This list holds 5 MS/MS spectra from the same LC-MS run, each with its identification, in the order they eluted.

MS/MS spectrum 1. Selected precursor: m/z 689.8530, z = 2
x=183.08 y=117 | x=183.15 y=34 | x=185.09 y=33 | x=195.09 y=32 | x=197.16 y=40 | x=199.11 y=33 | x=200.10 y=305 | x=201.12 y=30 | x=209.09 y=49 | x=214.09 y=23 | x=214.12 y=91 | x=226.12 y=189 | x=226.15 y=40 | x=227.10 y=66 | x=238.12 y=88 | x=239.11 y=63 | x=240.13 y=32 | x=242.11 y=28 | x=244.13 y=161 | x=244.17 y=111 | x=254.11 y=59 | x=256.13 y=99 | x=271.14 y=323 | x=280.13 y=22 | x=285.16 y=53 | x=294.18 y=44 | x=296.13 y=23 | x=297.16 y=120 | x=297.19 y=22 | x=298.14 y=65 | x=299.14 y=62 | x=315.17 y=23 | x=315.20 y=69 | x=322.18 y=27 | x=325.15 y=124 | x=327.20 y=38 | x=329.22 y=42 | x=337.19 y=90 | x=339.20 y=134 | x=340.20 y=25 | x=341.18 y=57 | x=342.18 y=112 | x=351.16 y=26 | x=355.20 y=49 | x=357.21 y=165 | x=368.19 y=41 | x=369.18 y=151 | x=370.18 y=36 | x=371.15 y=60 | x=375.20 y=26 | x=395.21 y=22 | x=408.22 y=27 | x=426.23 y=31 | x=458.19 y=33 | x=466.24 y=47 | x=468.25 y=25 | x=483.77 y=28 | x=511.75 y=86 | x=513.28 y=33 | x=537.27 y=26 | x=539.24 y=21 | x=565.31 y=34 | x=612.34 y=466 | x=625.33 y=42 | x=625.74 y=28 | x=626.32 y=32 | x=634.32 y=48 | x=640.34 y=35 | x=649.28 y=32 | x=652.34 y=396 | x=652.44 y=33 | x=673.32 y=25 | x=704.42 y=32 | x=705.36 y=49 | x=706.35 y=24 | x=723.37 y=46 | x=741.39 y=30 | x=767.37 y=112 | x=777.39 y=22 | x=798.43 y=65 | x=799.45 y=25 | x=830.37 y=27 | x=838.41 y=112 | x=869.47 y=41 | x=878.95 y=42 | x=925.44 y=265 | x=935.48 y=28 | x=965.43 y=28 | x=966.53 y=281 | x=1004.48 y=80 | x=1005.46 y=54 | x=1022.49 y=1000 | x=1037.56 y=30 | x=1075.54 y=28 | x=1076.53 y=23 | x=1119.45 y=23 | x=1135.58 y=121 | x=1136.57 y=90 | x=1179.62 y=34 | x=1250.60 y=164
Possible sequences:
1. KDLPSADSVQYR [high]
Mods: none
Matched intensity: 51%
Protein's organism: Homo sapiens
Fragment annotation: {"y3": 466.24, "y4": 565.31, "y5": 652.34, "y6": 767.37, "y7": 838.41, "y8": 925.44, "y9": 1022.49, "y9^2+": 511.75, "y10": 1135.58, "y11": 1250.60, "b2": 244.13, "b3": 357.21, "b6": 612.34, "y9-18": 1004.48, "y9-17": 1005.46, "b2-18": 226.12, "b2-17": 227.10, "b3-18": 339.20, "a3": 329.22, "internal PS": 185.09, "internal PSA-18": 238.12, "internal PSA": 256.13, "internal SVQ-18": 297.16, "internal SVQ": 315.17, "internal PSAD": 371.15, "internal PSADS": 458.19}

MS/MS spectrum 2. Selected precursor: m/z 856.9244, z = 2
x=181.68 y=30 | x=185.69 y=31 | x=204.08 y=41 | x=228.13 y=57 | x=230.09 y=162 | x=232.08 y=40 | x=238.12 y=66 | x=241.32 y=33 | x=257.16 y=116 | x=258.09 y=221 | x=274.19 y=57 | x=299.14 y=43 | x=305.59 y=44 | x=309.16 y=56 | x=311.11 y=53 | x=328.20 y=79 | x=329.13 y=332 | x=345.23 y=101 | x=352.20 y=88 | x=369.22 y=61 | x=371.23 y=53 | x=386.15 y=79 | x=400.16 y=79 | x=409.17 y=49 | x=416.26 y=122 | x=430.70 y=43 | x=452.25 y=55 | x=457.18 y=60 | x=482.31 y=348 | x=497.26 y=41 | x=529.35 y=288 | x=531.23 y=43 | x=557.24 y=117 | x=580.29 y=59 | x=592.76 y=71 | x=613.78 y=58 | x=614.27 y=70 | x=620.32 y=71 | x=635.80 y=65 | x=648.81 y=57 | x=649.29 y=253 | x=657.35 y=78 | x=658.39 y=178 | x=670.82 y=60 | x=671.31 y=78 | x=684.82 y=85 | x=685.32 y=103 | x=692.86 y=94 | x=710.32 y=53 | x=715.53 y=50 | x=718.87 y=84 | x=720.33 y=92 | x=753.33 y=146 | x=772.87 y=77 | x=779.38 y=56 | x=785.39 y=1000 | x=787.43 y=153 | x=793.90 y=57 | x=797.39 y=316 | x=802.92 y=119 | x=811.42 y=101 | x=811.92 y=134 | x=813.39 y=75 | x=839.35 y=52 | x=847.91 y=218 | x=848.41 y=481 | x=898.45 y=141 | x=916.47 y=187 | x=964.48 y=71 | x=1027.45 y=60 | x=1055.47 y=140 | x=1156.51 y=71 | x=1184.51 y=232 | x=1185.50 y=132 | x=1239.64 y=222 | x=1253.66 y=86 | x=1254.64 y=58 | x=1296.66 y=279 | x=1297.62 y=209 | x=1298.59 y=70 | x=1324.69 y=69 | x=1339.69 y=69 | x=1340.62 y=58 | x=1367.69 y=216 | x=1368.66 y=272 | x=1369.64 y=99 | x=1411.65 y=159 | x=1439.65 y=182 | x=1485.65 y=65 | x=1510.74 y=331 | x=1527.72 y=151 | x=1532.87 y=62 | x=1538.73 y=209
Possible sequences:
1. APC[+57.0215]AGPSREEELAAVR [high]
Mods: carbamidomethylation on C3
Matched intensity: 51%
Protein's organism: Homo sapiens
Fragment annotation: {"y2": 274.19, "y3": 345.23, "y4": 416.26, "y5": 529.35, "y6": 658.39, "y7": 787.43, "y8": 916.47, "y12^2+": 657.35, "y13^2+": 692.86, "y14^2+": 772.87, "b3": 329.13, "b4": 400.16, "b5": 457.18, "b10": 1055.47, "b11": 1184.51, "b11^2+": 592.76, "b12^2+": 649.29, "b13^2+": 684.82, "b14": 1439.65, "b14^2+": 720.33, "b15": 1538.73, "y2-17": 257.16, "y3-17": 328.20, "y11-17": 1239.64, "y11-17^2+": 620.32, "y12-17": 1296.66, "y13-17": 1367.69, "y14-17": 1527.72, "b3-18": 311.11, "a15": 1510.74, "precursor-18^2+": 847.91, "precursor-17^2+": 848.41, "internal PC[+57.0215]-28": 230.09, "internal C[+57.0215]A": 232.08, "internal PC[+57.0215]": 258.09, "internal PC[+57.0215]AG": 386.15, "b13^2+ isotope": 685.32}

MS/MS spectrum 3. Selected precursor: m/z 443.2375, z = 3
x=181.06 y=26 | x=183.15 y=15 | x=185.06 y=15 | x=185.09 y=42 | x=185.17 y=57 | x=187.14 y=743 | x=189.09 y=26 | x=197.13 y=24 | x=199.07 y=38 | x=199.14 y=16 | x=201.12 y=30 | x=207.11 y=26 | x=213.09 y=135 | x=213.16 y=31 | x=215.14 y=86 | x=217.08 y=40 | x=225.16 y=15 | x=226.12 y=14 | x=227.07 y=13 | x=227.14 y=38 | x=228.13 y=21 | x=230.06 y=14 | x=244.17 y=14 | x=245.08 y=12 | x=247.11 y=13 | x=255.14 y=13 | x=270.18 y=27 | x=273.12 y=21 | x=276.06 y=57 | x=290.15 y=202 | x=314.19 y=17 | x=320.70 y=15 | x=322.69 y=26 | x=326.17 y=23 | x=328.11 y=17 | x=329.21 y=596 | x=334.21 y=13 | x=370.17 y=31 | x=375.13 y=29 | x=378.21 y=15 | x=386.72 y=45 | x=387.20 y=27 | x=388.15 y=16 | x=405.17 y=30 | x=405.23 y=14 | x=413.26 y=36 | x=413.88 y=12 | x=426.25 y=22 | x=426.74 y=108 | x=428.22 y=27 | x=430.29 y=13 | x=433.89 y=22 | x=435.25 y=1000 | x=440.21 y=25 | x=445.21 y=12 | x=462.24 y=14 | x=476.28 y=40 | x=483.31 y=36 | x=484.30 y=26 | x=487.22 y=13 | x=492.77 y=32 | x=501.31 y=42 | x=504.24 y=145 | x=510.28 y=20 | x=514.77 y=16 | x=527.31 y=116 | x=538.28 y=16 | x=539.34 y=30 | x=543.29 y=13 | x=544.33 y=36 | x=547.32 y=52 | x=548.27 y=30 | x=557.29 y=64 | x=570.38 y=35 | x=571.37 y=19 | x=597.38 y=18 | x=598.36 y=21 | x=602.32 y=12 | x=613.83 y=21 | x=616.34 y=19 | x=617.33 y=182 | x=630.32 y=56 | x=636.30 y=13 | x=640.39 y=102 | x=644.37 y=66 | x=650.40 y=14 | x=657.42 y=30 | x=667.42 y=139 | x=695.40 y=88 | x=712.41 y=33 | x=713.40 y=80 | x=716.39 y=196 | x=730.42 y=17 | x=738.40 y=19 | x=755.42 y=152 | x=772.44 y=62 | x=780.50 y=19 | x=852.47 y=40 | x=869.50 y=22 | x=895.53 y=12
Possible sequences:
1. TLEDPDLNVRR [high]
Mods: none
Matched intensity: 60%
Protein's organism: Homo sapiens
Fragment annotation: {"y3": 430.29, "y4": 544.33, "y5": 657.42, "y5^2+": 329.21, "y6": 772.44, "y6^2+": 386.72, "y7": 869.50, "y7^2+": 435.25, "y8^2+": 492.77, "y9^2+": 557.29, "y10^2+": 613.83, "b2": 215.14, "y2-17": 314.19, "y3-17": 413.26, "y4-17": 527.31, "y5-17": 640.39, "y5-17^2+": 320.70, "y6-17": 755.42, "y6-17^2+": 378.21, "y7-17": 852.47, "y7-18^2+": 426.25, "y7-17^2+": 426.74, "b2-18": 197.13, "b3-18": 326.17, "a2": 187.14, "internal DP-28": 185.09, "internal DP": 213.09, "internal ED-28": 217.08, "internal ED-18": 227.07, "internal LN": 228.13, "internal ED": 245.08, "internal DPD": 328.11, "internal PDLN": 440.21, "internal LNVR": 483.31}

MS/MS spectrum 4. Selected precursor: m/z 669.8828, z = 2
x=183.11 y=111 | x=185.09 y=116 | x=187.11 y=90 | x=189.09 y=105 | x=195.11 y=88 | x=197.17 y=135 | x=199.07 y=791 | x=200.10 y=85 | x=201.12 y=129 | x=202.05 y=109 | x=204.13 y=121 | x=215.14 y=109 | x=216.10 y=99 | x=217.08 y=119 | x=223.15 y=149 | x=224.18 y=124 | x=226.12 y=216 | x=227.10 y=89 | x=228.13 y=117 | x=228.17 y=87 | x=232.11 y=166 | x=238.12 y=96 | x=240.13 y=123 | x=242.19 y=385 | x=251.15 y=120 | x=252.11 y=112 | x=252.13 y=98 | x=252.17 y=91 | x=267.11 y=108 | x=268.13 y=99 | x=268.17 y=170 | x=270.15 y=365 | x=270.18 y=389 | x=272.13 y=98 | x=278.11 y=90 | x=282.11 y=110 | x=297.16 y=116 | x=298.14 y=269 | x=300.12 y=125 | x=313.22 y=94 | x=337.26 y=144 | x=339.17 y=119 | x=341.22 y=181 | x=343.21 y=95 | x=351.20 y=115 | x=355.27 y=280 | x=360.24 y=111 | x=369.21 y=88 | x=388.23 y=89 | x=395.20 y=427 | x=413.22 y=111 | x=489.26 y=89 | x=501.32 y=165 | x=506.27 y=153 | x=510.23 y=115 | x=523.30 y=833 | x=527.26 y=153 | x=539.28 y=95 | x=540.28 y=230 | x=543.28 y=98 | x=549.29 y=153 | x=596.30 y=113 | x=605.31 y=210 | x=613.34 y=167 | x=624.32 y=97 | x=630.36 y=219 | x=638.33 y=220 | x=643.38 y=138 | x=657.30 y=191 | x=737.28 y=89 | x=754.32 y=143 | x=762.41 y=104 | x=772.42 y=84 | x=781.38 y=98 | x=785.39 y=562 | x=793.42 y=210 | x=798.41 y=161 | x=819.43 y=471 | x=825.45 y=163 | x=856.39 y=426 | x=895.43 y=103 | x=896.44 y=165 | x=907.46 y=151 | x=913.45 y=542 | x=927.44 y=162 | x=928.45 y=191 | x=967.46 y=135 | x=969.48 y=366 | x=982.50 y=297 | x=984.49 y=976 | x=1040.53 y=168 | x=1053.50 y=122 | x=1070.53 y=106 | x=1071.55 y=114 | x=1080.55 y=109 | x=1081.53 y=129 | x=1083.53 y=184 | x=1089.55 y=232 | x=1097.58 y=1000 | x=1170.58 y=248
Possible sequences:
1. LKLAQFDYGRK [high]
Mods: none
Matched intensity: 33%
Fragment annotation: {"y3": 360.24, "y4": 523.30, "y5": 638.33, "y6": 785.39, "y7": 913.45, "y8": 984.49, "y9": 1097.58, "y9^2+": 549.29, "y10^2+": 613.34, "b2": 242.19, "b3": 355.27, "y3-17": 343.21, "y4-17": 506.27, "y7-17": 896.44, "y8-17": 967.46, "y9-17": 1080.55, "y9-18^2+": 540.28, "b2-18": 224.18, "b3-18": 337.26, "internal KLA": 313.22}

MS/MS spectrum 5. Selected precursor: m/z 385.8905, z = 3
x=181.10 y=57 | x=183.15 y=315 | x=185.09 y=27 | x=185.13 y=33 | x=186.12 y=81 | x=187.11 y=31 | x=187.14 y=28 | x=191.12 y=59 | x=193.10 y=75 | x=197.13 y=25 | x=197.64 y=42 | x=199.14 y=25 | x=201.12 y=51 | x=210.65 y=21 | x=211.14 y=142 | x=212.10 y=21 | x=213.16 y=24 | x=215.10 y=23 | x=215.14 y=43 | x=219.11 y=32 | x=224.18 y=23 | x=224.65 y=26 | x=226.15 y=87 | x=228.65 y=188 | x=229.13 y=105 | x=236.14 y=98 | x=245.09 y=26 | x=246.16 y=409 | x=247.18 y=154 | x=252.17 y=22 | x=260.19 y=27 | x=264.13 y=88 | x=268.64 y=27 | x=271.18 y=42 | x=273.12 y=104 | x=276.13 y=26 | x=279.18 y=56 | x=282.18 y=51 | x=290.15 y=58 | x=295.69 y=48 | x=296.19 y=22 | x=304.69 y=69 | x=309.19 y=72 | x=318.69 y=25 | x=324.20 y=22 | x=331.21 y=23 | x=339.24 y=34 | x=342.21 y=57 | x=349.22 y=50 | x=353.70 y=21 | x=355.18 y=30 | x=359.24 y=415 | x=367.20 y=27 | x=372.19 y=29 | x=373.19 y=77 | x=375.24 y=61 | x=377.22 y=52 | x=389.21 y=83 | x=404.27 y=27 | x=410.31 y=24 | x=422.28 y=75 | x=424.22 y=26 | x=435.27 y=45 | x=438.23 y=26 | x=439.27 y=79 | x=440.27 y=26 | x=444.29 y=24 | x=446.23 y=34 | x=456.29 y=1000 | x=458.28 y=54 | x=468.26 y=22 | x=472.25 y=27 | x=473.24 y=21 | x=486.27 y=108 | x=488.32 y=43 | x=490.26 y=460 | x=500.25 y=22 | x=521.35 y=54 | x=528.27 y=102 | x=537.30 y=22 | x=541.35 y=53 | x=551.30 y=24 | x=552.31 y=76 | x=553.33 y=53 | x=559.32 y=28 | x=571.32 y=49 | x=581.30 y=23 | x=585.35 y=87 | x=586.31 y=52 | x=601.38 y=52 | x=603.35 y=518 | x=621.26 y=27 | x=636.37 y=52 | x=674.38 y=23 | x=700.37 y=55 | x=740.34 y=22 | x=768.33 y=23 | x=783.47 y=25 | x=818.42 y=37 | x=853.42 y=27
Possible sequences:
1. M[+15.9949]PKIVDPLAR [high]
Mods: oxidation on M1
Matched intensity: 40%
Protein's organism: Homo sapiens
Fragment annotation: {"y2": 246.16, "y3": 359.24, "y4": 456.29, "y4^2+": 228.65, "y5": 571.32, "y7": 783.47, "b2": 245.09, "b3": 373.19, "b4": 486.27, "b6": 700.37, "y2-17": 229.13, "y3-17": 342.21, "b2-64": 181.10, "b3-64": 309.19, "b3-18": 355.18, "b4-64": 422.28, "b4-18": 468.26, "b5-64": 521.35, "b6-64": 636.37, "a4": 458.28, "internal PLA": 282.18, "internal PKI": 339.24}

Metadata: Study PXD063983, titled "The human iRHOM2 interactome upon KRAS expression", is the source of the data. Organism(s): Homo sapiens. Conditions of this sample: material: cells (anti-HA immunoprecipitate); genotype: HA-iRhom2 wild type; treatment: KRAS G12V expression; medium: DMEM high glucose with 10% FBS; extract: anti-HA pull-down, on-bead tryptic digest. Peptides were produced with trypsin as the protease. MS2 spectra: HCD, acquired on Q Exactive.